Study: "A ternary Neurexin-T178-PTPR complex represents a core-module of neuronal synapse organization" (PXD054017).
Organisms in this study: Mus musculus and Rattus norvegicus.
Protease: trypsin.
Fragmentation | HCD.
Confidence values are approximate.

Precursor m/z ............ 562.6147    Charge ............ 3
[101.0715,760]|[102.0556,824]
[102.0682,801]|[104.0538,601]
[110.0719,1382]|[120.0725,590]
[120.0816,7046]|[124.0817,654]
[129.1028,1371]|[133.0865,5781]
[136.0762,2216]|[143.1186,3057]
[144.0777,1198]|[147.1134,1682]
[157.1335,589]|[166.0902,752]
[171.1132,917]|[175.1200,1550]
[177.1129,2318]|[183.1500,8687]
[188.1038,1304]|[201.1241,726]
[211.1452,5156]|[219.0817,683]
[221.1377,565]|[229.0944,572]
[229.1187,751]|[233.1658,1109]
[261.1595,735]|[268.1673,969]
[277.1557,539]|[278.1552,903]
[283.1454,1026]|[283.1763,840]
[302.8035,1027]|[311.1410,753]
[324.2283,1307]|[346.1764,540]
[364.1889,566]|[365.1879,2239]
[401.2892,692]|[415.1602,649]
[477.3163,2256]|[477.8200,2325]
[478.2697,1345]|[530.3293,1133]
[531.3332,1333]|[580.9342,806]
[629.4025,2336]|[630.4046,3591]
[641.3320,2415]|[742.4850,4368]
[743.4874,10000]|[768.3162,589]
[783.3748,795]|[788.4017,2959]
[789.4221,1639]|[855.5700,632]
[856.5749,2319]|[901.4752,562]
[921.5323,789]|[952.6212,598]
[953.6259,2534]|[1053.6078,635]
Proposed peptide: NNDALDAALFYLSMK, 99%
Formula: C75H116N18O24S
Precursor error: +5.5 ppm
Share of listed intensity explained: 23%
Bonds covered: 9 of 14
From protein: Dmx-like 2 (Dmxl2, F1M3W5)
Location: 1661-1675
Neutral mass: 1684.822 Da
Ions assigned:
[101.0715,760] [unassigned]|[102.0556,824] [unassigned]
[102.0682,801] [unassigned]|[104.0538,601] [Imm-M]
[110.0719,1382] [unassigned]|[120.0725,590] [unassigned]
[120.0816,7046] [Imm-F]|[124.0817,654] [unassigned]
[129.1028,1371] [y1-H2O]|[133.0865,5781] [unassigned]
[136.0762,2216] [Imm-Y]|[143.1186,3057] [unassigned]
[144.0777,1198] [unassigned]|[147.1134,1682] [y1]
[157.1335,589] [unassigned]|[166.0902,752] [unassigned]
[171.1132,917] [unassigned]|[175.1200,1550] [unassigned]
[177.1129,2318] [unassigned]|[183.1500,8687] [unassigned]
[188.1038,1304] [unassigned]|[201.1241,726] [unassigned]
[211.1452,5156] [unassigned]|[219.0817,683] [unassigned]
[221.1377,565] [unassigned]|[229.0944,572] [b2]
[229.1187,751] [unassigned]|[233.1658,1109] [unassigned]
[261.1595,735] [unassigned]|[268.1673,969] [unassigned]
[277.1557,539] [unassigned]|[278.1552,903] [y2]
[283.1454,1026] [unassigned]|[283.1763,840] [unassigned]
[302.8035,1027] [unassigned]|[311.1410,753] [unassigned]
[324.2283,1307] [unassigned]|[346.1764,540] [int. YLS-H2O]
[364.1889,566] [int. YLS]|[365.1879,2239] [y3]
[401.2892,692] [unassigned]|[415.1602,649] [b4]
[477.3163,2256] [unassigned]|[477.8200,2325] [unassigned]
[478.2697,1345] [y4]|[530.3293,1133] [unassigned]
[531.3332,1333] [unassigned]|[580.9342,806] [unassigned]
[629.4025,2336] [unassigned]|[630.4046,3591] [unassigned]
[641.3320,2415] [y5]|[742.4850,4368] [unassigned]
[743.4874,10000] [unassigned]|[768.3162,589] [b8-NH3]
[783.3748,795] [unassigned]|[788.4017,2959] [y6]
[789.4221,1639] [unassigned]|[855.5700,632] [unassigned]
[856.5749,2319] [unassigned]|[901.4752,562] [y7]
[921.5323,789] [unassigned]|[952.6212,598] [unassigned]
[953.6259,2534] [unassigned]|[1053.6078,635] [unassigned]
Likely interfering peptide: GLPILVELLR, 2+, precursor 561.87. Ions: b2 = 171.1132 | y1 = 175.1200 | b3 = 268.1673 | y3 = 401.2892 | y4 = 530.3293 | y5 = 629.4025 | y6 = 742.4850 | y7 = 855.5700 | y8 = 952.6212